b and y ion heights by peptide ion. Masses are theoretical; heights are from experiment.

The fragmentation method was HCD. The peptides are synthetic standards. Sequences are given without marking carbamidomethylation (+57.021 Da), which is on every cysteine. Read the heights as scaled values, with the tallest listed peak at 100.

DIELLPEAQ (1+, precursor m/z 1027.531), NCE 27
[218.114,7.0] y2
[229.118,4.0] b2
[358.161,32.0] b3
[444.209,100.0] y4
[471.245,48.0] b4
[557.293,10.0] y5
[584.329,12.0] b5
[881.461,3.0] b8

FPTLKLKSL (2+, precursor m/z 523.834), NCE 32
[132.102,7.0] y1
[219.134,23.0] y2
[245.128,13.0] b2
[294.181,3.0] b5++
[346.176,6.0] b3
[347.229,9.0] y3
[401.773,7.0] y7++
[414.771,3.0] b7++
[450.300,100.0] y8++
[458.287,6.0] b8++
[459.260,2.0] b4
[460.313,10.0] y4
[587.355,5.0] b5
[588.408,17.0] y5
[700.439,8.0] b6
[701.492,17.0] y6
[802.540,35.0] y7
[828.534,4.0] b7
[899.592,14.0] y8

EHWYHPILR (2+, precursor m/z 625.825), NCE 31
[175.119,14.0] y1
[267.109,73.0] b2
[288.203,5.0] y2
[318.203,6.0] y5++
[453.188,37.0] b3
[482.227,1.0] b7++
[492.774,9.0] y7++
[498.340,63.0] y4
[561.304,17.0] y8++
[616.251,8.0] b4
[635.399,52.0] y5
[753.310,2.0] b5
[798.462,74.0] y6
[984.541,100.0] y7

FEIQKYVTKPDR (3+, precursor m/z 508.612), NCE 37
[175.119,61.2] y1
[194.103,5.1] y3++
[258.150,2.0] y4++
[277.118,66.3] b2
[290.146,5.1] y2
[308.674,3.1] y5++
[358.208,5.1] y6++
[387.199,100.0] y3
[390.202,4.1] b3
[439.740,10.2] y7++
[503.788,28.6] y8++
[515.294,33.7] y4
[518.261,4.1] b4
[567.817,9.2] y9++
[616.341,88.8] y5
[624.359,14.3] y10++
[646.356,3.1] b5
[688.880,9.2] y11++
[715.410,67.3] y6
[809.419,8.2] b6
[878.473,87.7] y7
[908.488,2.0] b7
[1006.568,39.8] y8
[1134.627,6.1] y9